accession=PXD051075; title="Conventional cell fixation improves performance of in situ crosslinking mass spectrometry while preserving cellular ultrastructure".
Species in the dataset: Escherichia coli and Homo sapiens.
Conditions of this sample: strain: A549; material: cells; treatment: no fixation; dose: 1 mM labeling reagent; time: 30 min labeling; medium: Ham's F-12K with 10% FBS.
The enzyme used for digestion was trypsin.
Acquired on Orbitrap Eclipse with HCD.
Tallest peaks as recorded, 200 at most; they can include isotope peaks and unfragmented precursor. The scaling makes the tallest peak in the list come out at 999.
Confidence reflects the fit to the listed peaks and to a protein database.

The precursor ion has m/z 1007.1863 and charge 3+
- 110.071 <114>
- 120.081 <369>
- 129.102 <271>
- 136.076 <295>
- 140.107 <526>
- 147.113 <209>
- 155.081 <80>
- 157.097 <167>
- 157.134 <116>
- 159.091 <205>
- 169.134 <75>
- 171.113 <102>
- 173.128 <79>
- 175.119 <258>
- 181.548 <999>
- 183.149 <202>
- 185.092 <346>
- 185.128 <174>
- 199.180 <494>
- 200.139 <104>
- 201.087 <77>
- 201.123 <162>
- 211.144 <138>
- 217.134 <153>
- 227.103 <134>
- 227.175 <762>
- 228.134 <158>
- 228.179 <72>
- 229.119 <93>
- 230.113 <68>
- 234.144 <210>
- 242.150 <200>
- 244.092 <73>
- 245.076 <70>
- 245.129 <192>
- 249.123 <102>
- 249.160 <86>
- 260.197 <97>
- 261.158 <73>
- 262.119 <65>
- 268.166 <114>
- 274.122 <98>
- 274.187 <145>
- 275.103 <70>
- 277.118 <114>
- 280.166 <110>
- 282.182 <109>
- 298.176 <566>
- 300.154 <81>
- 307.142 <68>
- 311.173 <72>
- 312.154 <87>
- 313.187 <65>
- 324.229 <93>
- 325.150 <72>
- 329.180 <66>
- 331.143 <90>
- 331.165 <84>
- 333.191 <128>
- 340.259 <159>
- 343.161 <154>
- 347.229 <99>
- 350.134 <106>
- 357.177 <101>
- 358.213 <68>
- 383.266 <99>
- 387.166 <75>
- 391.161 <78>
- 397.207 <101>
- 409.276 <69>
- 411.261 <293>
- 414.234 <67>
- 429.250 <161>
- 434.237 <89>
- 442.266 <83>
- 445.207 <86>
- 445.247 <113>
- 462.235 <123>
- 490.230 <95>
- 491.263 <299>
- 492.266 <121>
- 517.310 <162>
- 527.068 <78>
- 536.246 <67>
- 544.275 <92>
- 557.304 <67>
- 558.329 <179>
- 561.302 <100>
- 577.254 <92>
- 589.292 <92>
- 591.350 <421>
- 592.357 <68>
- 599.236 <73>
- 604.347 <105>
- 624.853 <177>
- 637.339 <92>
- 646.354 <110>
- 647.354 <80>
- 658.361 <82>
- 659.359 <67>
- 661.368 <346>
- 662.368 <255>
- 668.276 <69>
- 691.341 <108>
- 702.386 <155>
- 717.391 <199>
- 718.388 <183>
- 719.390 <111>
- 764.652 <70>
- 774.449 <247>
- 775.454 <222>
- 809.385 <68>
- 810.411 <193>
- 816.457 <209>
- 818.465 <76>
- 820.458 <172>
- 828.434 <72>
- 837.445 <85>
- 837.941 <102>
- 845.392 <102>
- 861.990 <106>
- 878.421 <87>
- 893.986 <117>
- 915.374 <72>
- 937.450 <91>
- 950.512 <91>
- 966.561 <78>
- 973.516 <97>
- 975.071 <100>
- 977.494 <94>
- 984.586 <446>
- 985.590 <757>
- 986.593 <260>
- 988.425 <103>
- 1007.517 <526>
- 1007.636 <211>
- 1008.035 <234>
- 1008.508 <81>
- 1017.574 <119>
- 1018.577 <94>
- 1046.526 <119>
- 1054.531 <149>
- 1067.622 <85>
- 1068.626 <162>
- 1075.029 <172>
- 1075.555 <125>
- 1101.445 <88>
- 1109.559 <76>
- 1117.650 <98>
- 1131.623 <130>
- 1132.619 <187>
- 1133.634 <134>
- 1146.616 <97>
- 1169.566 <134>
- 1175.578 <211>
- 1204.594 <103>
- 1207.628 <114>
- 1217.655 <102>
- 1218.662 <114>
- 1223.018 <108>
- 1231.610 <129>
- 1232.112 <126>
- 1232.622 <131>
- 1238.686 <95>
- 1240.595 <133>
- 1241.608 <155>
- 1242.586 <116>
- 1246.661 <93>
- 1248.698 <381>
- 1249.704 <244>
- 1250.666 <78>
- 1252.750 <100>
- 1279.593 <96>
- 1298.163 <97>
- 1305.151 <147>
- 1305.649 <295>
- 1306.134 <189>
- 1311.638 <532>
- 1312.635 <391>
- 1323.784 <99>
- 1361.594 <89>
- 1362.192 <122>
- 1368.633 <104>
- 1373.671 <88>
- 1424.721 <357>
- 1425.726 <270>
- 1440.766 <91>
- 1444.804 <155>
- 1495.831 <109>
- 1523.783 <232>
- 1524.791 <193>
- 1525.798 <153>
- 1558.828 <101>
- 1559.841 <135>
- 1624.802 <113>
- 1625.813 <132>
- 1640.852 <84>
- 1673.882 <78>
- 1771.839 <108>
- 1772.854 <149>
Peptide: SPIIFIGTGEHIDDFEPFK(prop)TQPFISK (about even)
Measured neutral mass: 3018.537 Da
Peak annotations: 110.071 = imm. H; 120.081 = imm. F; 129.102 = y1-H2O; 147.113 = y1; 157.097 = a2; 185.092 = b2; 234.144 = y2; 280.166 = b3-H2O; 298.176 = b3; 324.229 = internal PII; 329.180 = internal IGTG; 347.229 = y3; 358.213 = internal PFI; 383.266 = a4; 411.261 = b4; 414.234 = internal K(prop)TQ; 429.250 = internal PFK(prop); 445.247 = internal PFIS; 558.329 = b5; 561.302 = internal FK(prop)TQ; 591.350 = y5; 592.357 = y5 13C; 624.853 = y10++; 658.361 = internal PFK(prop)TQ; 659.359 = internal PFK(prop)TQ 13C; 702.386 = y6-NH3; 820.458 = y7; 1231.610 = y21++; 1232.112 = y21++ 13C; 1232.622 = y21++ 13C2; 1248.698 = y10; 1249.704 = y10 13C; 1305.151 = y22++; 1305.649 = y22++ 13C; 1624.802 = b15-H2O; 1625.813 = b15-H2O 13C; 1771.839 = b16; 1772.854 = b16 13C